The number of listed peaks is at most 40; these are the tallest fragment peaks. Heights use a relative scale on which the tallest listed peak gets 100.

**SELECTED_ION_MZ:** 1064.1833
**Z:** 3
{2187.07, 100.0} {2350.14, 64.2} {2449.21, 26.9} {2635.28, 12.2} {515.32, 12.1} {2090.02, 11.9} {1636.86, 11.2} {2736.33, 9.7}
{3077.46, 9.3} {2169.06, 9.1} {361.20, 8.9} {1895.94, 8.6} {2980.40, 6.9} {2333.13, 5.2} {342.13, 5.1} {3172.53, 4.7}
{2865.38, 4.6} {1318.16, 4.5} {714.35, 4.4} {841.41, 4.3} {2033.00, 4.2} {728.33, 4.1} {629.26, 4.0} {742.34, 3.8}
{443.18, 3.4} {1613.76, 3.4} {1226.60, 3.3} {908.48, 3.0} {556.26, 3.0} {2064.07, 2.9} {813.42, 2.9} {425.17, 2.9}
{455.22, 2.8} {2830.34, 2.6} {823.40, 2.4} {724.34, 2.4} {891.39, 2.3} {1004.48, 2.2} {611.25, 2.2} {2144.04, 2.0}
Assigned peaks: y2 +WR 361.20; y7 908.48; y14 1636.86; y17 +GSD 1895.94; y18 +H 2033.00; y19 +G 2090.02; y20 +P 2187.07; y21 +Y 2350.14; y22 +V 2449.21; y23 +W 2635.28; y23++ 1318.16; y24 +T 2736.33; y25 +E 2865.38; y26 +D 2980.40; y27 +P 3077.46; b4 455.22; b5 +T 556.26; b6 +W 742.34; b7 +V 841.41; b8 +Y 1004.48; b26 2830.34; y20-H2O 2169.06; y21-NH3 2333.13; b6-H2O 724.34; b7-H2O 823.40; a7 813.42; int(PDE) 342.13; int(PDET) 443.18; int(PDETW) 629.26; int(PDETWV) 728.33
Top hit: LPDETWVYPGHGSDTTLGAERPHLAEWR
Certainty: very strong, 99%
Elemental formula: C143H208N40O44
Calculated monoisotopic mass: 3189.5268 Da
Share of listed intensity explained: 90%
Backbone bonds with an ion: 14 of 27
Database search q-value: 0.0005
From protein: Metallo-hydrolase (SRIMR7_31315, A0ABY3Z8L9)
Taxon: Streptomyces rimosus
Residues the ladder does not order: G12-D14, T15-R21, P22-E26, W27-R28

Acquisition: The sample is from Streptomyces rimosus subsp. rimosus. Recorded for this sample: material: cells. Protease used: trypsin. Instrument = Q Exactive HF. The peak lists were processed by MaxQuant, which moves fragments of known charge to their 1+ m/z.